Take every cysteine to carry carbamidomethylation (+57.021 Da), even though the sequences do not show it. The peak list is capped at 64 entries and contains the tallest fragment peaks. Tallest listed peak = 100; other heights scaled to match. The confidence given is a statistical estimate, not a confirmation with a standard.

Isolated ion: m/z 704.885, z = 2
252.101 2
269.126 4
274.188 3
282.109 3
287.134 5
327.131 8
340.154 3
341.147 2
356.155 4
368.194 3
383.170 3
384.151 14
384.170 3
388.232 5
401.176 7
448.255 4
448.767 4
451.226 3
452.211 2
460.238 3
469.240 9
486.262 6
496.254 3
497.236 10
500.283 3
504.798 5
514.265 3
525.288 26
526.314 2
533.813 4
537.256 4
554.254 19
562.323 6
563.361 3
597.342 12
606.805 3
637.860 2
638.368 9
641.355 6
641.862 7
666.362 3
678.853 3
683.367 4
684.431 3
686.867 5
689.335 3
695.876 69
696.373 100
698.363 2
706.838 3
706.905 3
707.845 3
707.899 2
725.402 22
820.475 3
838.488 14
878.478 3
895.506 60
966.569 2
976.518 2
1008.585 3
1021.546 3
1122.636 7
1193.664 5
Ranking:
1. QSAGGIGLSIHNVR - 0.99
Modifications: none | Calculated monoisotopic mass: 1407.7583 Da | Intensity explained: 79% | Bonds covered: 10 of 13 | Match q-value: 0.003 | Order not fixed by the main ion series: Q1-S2, V13-R14
Ions assigned: b3-18 (269.126) | y2 (274.188) | b3 (287.134) | b4-17 (327.131) | b5-18 (383.170) | b5-17 (384.151) | y3 (388.232) | b5 (401.176) | y8^2 (448.255) | a6 (486.262) | b6-18 (496.254) | b6-17 (497.236) | y9^2 (504.798) | b6 (514.265) | y4 (525.288) | b7-17 (554.254) | y12^2 (597.342) | y5 (638.368) | b8-18 (666.362) | parent-18^2 (695.876) | parent-17^2 (696.373) | y6 (725.402) | y7-18 (820.475) | y7 (838.488) | y8-17 (878.478) | y8 (895.506) | y9 (1008.585) | b11 (1021.546) | y11 (1122.636) | y12 (1193.664)

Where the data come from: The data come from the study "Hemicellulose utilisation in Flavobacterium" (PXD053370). Biological source: Flavobacterium sp. F52. Sample conditions: strain: DSM2064 (UW101); material: whole cells; medium: minimal A medium with xyloglucan. The proteins were cleaved with trypsin. The measurements were made on Orbitrap Fusion.